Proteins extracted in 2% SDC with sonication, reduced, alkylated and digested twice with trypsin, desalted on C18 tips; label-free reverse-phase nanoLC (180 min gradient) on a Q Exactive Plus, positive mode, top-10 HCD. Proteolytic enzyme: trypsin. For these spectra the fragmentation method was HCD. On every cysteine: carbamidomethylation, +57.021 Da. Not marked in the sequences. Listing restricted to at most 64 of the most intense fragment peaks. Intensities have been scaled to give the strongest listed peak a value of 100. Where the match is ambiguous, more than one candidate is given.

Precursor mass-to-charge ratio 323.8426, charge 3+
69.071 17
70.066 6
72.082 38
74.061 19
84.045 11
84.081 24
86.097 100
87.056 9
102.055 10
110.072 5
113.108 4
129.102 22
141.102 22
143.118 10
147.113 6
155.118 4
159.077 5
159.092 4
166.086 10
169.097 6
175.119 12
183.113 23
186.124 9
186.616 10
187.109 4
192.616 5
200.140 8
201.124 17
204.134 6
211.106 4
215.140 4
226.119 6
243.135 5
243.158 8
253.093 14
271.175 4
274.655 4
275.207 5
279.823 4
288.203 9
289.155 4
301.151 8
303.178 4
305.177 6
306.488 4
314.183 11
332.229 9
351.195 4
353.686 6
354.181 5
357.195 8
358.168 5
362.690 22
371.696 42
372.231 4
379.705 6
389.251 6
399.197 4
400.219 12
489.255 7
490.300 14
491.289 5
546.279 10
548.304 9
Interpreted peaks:
175.12,y1
288.20,y2
389.25,y3
490.30,y4
314.18,y5²⁺
371.70,y6²⁺
271.18,y2-NH3
186.12,y3-H2O²⁺
186.62,y3-NH3²⁺
305.18,y5-H2O²⁺
362.69,y6-H2O²⁺
211.11,b2-NH3
87.06,a1
200.14,a2
74.06,imm(T)
86.10,imm(L/I)
110.07,imm(H)
Sequence: NIDHTTLR (prob. 99%)
Molecular formula: C40H68N14O14
Calculated mass: 968.5039 Da
Precursor mass error: +2.1 ppm
Bonds covered: 6 of 7
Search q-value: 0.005
Neutral mass: 968.506 Da
Order not shown by the fragments: N1-I2